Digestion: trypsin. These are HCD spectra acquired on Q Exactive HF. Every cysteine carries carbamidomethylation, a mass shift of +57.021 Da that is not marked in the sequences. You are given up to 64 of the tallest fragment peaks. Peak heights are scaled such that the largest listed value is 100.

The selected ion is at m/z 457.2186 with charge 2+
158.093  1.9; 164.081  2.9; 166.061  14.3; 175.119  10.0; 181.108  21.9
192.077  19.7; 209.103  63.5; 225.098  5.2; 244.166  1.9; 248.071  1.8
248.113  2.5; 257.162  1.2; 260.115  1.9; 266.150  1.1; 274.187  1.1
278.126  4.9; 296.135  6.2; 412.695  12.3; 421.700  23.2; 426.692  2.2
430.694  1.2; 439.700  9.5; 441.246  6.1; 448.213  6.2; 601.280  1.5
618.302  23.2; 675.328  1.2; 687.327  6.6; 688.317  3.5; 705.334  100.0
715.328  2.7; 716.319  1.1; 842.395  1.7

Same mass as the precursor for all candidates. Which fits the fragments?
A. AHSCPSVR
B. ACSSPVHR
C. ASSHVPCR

Answer: A

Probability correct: 99%
Matched peaks: y1 (175.119), y2 (274.187), y5 (618.302), y6 (705.334), y7 (842.395), y7²⁺ (421.700), b2 (209.103), b3 (296.135), y1-NH3 (158.093), y2-NH3 (257.162), y4-NH3 (441.246), y5-NH3 (601.280), y6-H2O (687.327), y7-H2O²⁺ (412.695), b3-H2O (278.126), a2 (181.108), precursor-H2O²⁺ (448.213), int HS (225.098), int SC (248.071)